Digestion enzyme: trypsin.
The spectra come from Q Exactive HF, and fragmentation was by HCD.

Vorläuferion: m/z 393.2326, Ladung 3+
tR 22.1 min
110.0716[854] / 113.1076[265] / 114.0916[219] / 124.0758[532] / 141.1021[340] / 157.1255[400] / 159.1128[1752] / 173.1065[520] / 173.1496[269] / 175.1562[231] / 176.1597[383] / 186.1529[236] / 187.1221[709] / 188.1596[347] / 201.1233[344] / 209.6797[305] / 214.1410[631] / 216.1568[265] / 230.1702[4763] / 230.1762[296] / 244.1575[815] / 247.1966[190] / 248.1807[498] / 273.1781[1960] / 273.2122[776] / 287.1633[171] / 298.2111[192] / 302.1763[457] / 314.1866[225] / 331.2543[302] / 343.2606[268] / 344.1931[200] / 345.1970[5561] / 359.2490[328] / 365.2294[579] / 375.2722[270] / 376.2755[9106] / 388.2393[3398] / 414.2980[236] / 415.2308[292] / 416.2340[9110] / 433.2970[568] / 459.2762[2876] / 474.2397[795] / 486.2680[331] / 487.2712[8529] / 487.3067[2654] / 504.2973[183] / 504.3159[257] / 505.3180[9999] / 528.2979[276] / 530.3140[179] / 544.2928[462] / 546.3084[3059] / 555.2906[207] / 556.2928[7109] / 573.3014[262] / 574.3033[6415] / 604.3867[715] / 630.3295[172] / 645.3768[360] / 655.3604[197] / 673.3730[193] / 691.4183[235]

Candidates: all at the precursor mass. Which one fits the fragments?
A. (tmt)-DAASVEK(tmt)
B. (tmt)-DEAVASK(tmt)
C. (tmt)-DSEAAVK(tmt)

A, which is (tmt)-DAASVEK(tmt). Matched b and y ion counts: 9 for A, 3 for B and 2 for C.

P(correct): 99%
Fragment annotation: whole tag = 230.1702; y2-H2O++ = 244.1575; b1 = 345.1970; y1-NH3 = 359.2490; y1 = 376.2755; a2 = 388.2393; b2 = 416.2340; a3 = 459.2762; b3 = 487.2712; y2-H2O = 487.3067; y2 = 505.3180; a4 = 546.3084; b4-H2O = 556.2928; b4 = 574.3033; y3 = 604.3867; a5 = 645.3768; b5-H2O = 655.3604; b5 = 673.3730; y4 = 691.4183